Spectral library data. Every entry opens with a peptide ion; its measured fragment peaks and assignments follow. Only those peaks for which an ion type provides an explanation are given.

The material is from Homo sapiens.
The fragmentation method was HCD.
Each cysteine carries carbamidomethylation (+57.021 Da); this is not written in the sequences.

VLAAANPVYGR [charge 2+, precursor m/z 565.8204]
(143.081) 3 (int AA)
(185.129) 2 (int LA)
(185.165) 49 (a2)
(213.160) 45 (b2)
(214.119) 3 (int AAA)
(232.141) 4 (y2)
(256.166) 3 (int LAA)
(257.125) 1 (int AAN)
(284.197) 23 (b3)
(296.167) 3 (y5^2+)
(327.203) 6 (int LAAA)
(327.240) 4 (a4)
(328.162) 4 (int AAAN)
(353.187) 2 (y6^2+)
(355.234) 10 (b4)
(395.203) 6 (y3)
(398.279) 3 (a5)
(426.271) 7 (b5)
(459.744) 11 (y9^2+)
(494.274) 2 (y4)
(516.287) 8 (y10^2+)
(523.286) 7 (b6-17)
(540.314) 5 (b6)
(591.326) 57 (y5)
(705.368) 38 (y6)
(776.406) 37 (y7)
(847.442) 35 (y8)
(918.480) 100 (y9)
(1031.567) 4 (y10)
Estimated confidence: 0.99

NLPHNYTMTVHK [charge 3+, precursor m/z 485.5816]
(110.072) 54 (imm. H)
(129.103) 17 (y1-18)
(130.087) 6 (y1-17)
(136.077) 16 (imm. Y)
(147.114) 9 (y1)
(200.140) 100 (a2)
(207.125) 7 (int PH-28)
(228.135) 10 (b2)
(235.120) 62 (int PH)
(237.138) 8 (int VH)
(252.112) 7 (int HN)
(266.162) 29 (y2-18)
(284.173) 25 (y2)
(338.183) 7 (int TVH)
(349.164) 9 (int PHN)
(365.232) 2 (y3-18)
(383.241) 6 (y3)
(466.280) 2 (y4-18)
(469.225) 4 (int MTVH)
(512.228) 3 (int PHNY)
(565.776) 14 (y9^2+)
(597.320) 5 (y5-18)
(614.305) 11 (y10^2+)
(615.328) 16 (y5)
(716.381) 12 (y6)
(861.438) 2 (y7-18)
(879.437) 12 (y7)
(975.485) 2 (y8-18)
(993.484) 25 (y8)
Estimated confidence: 0.99

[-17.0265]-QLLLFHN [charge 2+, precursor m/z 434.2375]
(110.071) 34 (imm. H)
(120.081) 5 (imm. F)
(133.061) 3 (y1)
(197.128) 31 (a2)
(199.180) 17 (int LL-28)
(225.123) 7 (b2)
(227.174) 5 (int LL)
(252.109) 14 (y2-18)
(253.092) 12 (y2-17)
(257.139) 15 (int FH-28)
(265.638) 3 (y4^2+)
(270.119) 100 (y2)
(285.134) 100 (int FH)
(310.211) 7 (a3)
(322.180) 1 (y5^2+)
(338.207) 20 (b3)
(398.217) 30 (int LFH)
(399.177) 6 (y3-18)
(400.162) 6 (y3-17)
(417.187) 81 (y3)
(511.300) 3 (int LLFH)
(512.261) 4 (y4-18)
(513.248) 6 (y4-17)
(530.271) 50 (y4)
(626.333) 1 (y5-17)
(643.353) 13 (y5)
Estimated confidence: 0.99

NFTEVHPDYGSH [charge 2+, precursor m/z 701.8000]
(102.055) 7 (imm. E)
(110.071) 100 (imm. H)
(120.081) 69 (imm. F)
(136.076) 50 (imm. Y)
(156.077) 99 (y1)
(203.103) 6 (int TE-28)
(221.092) 6 (int YG)
(231.096) 10 (int TE)
(234.123) 62 (a2)
(243.109) 7 (y2)
(262.117) 39 (b2)
(300.128) 6 (y3)
(345.156) 27 (b3-18)
(463.192) 31 (y4)
(474.199) 9 (b4-18)
(492.209) 12 (b4)
(520.204) 10 (int PDYGS)
(657.261) 24 (y6-18)
(675.274) 96 (y6)
(693.300) 8 (precursor-17^2+)
(728.333) 8 (b6)
(794.309) 20 (y7-18)
(812.322) 9 (y7)
(911.391) 22 (y8)
(1040.449) 8 (y9)
(1141.477) 8 (y10)
Estimated confidence: 0.90

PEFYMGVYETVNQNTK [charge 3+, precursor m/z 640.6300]
(120.081) 16 (imm. F)
(129.102) 21 (y1-18)
(136.076) 75 (imm. Y)
(147.113) 11 (y1)
(173.129) 35 (int TV-28)
(201.124) 26 (int TV)
(227.103) 13 (b2)
(265.118) 6 (int YE-28)
(293.114) 34 (int YE)
(362.204) 14 (y3)
(374.172) 18 (b3)
(490.263) 10 (y4)
(509.238) 6 (a4)
(537.237) 19 (b4)
(539.763) 24 (y9-18^2+)
(548.767) 10 (y9^2+)
(587.276) 5 (y5-17)
(604.306) 100 (y5)
(634.636) 22 (precursor-18^3+)
(634.957) 5 (precursor-17^3+)
(668.280) 14 (b5)
(697.306) 5 (a6)
(703.375) 51 (y6)
(725.296) 59 (b6)
(787.401) 5 (y7-17)
(804.422) 78 (y7)
(824.366) 99 (b7)
(915.454) 16 (y8-18)
(933.463) 49 (y8)
(1078.515) 17 (y9-18)
(1096.526) 22 (y9)
(1116.471) 12 (b9)
(1199.500) 10 (b10-18)
(1217.526) 6 (b10)
Estimated confidence: 0.90